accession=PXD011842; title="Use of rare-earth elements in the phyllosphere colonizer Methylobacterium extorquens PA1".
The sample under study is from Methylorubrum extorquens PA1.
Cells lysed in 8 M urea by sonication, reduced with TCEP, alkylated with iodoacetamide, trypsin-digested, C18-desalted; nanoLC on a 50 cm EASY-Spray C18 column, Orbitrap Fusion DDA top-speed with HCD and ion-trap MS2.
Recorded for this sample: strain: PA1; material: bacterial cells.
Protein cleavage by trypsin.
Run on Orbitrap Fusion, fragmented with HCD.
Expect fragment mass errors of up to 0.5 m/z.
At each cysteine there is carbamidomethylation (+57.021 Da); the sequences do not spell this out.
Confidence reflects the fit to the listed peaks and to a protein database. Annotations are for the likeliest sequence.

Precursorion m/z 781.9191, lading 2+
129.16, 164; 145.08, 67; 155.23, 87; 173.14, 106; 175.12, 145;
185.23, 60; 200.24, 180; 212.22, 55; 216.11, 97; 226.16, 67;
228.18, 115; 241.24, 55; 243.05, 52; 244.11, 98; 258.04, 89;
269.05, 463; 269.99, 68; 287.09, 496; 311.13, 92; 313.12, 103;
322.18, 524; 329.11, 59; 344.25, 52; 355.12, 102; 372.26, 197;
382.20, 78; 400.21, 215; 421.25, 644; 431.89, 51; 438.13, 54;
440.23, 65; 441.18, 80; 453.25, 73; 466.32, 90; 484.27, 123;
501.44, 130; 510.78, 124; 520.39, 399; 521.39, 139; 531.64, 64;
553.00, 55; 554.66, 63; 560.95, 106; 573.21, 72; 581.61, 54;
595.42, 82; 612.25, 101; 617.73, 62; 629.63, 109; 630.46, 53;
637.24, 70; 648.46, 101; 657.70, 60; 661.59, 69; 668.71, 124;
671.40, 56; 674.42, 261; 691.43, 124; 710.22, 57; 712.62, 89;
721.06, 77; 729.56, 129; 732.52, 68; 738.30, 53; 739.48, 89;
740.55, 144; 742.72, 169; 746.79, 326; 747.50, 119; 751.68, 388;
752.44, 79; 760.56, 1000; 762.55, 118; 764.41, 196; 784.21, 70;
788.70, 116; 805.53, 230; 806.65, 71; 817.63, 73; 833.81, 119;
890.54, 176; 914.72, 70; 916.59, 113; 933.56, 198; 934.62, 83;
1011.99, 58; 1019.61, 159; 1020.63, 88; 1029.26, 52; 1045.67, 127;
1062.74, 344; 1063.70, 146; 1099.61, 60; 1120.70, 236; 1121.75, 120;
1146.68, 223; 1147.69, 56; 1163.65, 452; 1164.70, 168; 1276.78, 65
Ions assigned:
175.12  y(1)
322.18  y(2)
421.25  y(3)
520.39  y(4)
691.43  y(5)
805.53  y(6)
933.56  y(7)
1062.74  y(8)
1163.65  y(9)
1276.78  y(10)
746.79  y(12) 2+
173.14  b(2)
287.09  b(3)
400.21  b(4)
501.44  b(5)
674.42  y(5)-NH3
269.05  b(3)-H2O
382.20  b(4)-H2O
484.27  b(5)-NH3
145.08  a(2)
372.26  a(4)
521.39  y(4) isotope
806.65  y(6) isotope
934.62  y(7) isotope
1063.70  y(8) isotope
1164.70  y(9) isotope
Proposed sequence: ATNLTEQNK[+43.0058]VVFR [very likely]
Modified residues: carbamylation on K9
Calculated monoisotopic mass: 1561.8213 Da
Mass error: +1.5 ppm
Matched intensity: 43%
Cleavages seen: 12 of 12
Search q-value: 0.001
Protein match: Large ribosomal subunit protein uL23 (rplW, A9W4Q3)
Protein positions: 20-32
Species: Methylorubrum extorquens
Neutral mass: 1561.824 Da